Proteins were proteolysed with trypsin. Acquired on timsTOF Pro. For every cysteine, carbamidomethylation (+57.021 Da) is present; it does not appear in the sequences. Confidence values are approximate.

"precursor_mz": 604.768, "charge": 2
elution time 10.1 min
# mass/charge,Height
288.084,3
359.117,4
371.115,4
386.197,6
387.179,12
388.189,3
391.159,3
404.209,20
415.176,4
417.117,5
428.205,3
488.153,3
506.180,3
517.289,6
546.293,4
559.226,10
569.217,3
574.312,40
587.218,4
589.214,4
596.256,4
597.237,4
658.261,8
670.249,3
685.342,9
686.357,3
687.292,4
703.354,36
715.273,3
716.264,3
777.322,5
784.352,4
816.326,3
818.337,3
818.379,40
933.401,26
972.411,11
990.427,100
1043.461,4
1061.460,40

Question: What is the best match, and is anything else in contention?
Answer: FAGDDEGIQEK
Confidence in the match: secure

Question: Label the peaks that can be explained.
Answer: [(359.12, "int AGDD"), (386.20, "y3-H2O+"), (387.18, "y3-NH3+"), (391.16, "b4+"), (404.21, "y3+"), (415.18, "int DEGI"), (417.12, "int GDDE"), (506.18, "b5+"), (517.29, "y4+"), (574.31, "y5+"), (596.26, "prec-NH3++"), (685.34, "y6-H2O+"), (703.35, "y6+"), (818.38, "y7+"), (972.41, "y9-H2O+"), (990.43, "y9+"), (1043.46, "y10-H2O+"), (1061.46, "y10+")]

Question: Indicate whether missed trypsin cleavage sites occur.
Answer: Zero missed sites.

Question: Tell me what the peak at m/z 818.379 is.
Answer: The ion y7+ gives the peak at m/z 818.379; it corresponds to the last 7 residues (DEGIQEK), charge 1+.

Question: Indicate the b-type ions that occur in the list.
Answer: b4 and b5.